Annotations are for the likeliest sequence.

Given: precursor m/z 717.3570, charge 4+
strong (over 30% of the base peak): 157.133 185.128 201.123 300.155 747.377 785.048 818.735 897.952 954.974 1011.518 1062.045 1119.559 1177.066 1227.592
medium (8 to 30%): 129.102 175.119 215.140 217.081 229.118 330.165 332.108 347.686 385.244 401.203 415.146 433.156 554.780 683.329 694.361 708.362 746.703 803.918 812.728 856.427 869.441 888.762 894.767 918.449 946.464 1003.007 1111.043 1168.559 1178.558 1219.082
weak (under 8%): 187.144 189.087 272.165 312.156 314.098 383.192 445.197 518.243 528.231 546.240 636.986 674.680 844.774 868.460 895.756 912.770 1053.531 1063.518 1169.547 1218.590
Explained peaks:
* 157.133 = a2+
* 175.119 = y1+
* 185.128 = b2+
* 187.144 = int(IT-CO)
* 189.087 = int(TD-CO)
* 201.123 = int(DI-CO)
* 215.140 = int(IT)
* 217.081 = int(TD)
* 229.118 = int(DI)
* 300.155 = b3+
* 312.156 = int(DIT-H2O)
* 314.098 = int(TDD-H2O)
* 330.165 = int(DIT)
* 332.108 = int(TDD)
* 347.686 = y5++
* 401.203 = int(ADIT)
* 433.156 = int(TDDT)
* 554.780 = y8++
* 636.986 = y15+++
* 674.680 = y16+++
* 683.329 = y10++
* 694.361 = y5+
* 708.362 = y17+++
* 746.703 = y18+++
* 747.377 = y11++
* 785.048 = y19+++
* 803.918 = y12++
* 818.735 = y20+++
* 856.427 = y21+++
* 869.441 = y13++
* 894.767 = y22+++
* 897.952 = y14++
* 918.449 = y23+++
* 946.464 = y15-NH3++
* 954.974 = y15++
* 1003.007 = y16-NH3++
* 1011.518 = y16++
* 1053.531 = y17-NH3++
* 1062.045 = y17++
* 1111.043 = y18-NH3++
* 1119.559 = y18++
* 1168.559 = y19-NH3++
* 1177.066 = y19++
* 1218.590 = y20-H2O++
* 1219.082 = y20-NH3++
* 1227.592 = y20++
Likeliest peptide: IADITDDTLNGMIKQEWLDSFRER, firm
Modified residues: none
Precursor mass error: +0.8 ppm
Cleavages seen: 17 of 23
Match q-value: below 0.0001
From protein: Pyruvate flavodoxin/ferredoxin oxidoreductase domain protein (Amuc_0799, B2UQ98)
Observed mass: 2865.399 Da

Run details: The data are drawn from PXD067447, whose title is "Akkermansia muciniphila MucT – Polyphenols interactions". In terms of species, the sample is from Akkermansia muciniphila ATCC BAA-835. Conditions of this sample: strain: MucT (ATCC BAA-835); material: cells; medium: basal medium; treatment: vehicle control; time: 12 h. Digestion: trypsin. The peptide ions were fragmented by HCD; the mass spectrometer was Orbitrap Exploris 480.